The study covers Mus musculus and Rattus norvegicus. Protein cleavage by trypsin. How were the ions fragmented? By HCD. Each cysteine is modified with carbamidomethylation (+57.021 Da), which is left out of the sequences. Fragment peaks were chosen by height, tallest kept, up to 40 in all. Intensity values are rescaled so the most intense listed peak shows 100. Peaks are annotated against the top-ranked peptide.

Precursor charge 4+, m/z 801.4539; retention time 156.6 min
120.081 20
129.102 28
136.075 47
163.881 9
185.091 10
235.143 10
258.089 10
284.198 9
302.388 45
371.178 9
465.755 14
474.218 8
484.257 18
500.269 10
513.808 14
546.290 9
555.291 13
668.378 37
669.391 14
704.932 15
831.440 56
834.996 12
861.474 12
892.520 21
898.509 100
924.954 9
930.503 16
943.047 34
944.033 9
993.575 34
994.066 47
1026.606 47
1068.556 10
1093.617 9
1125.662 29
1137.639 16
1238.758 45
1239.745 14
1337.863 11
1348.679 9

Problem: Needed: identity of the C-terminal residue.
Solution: Arginine, R.

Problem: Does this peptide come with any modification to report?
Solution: No modification to report.

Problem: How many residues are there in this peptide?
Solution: Number of residues: 29.

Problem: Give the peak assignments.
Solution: {"y8": 898.509, "y9": 1026.606, "y9++": 513.808, "y10": 1125.662, "y11": 1238.758, "y13++": 704.932, "y15++": 834.996, "y16++": 892.520, "y17++": 943.047, "y18++": 993.575, "y20++": 1093.617, "b5": 555.291, "b6": 668.378, "b7": 831.440, "b8": 930.503, "internal PC": 258.089, "internal LAV": 284.198, "internal PCI": 371.178, "internal PCIL": 484.257, "Imm-F": 120.081, "Imm-Y": 136.075, "b6 iso1": 669.391, "y18++ iso1": 994.066, "y11 iso1": 1239.745}

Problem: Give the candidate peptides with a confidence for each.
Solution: APCILLYVSSLTTDFLAVLVKPTGNLQIR
Confidence: near certain

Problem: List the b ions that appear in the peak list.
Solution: b5, b6, b7 and b8.

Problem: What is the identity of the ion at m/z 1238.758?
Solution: The annotation at m/z 1238.758 is y11, which stands for the last 11 residues (LVKPTGNLQIR), charge 1+.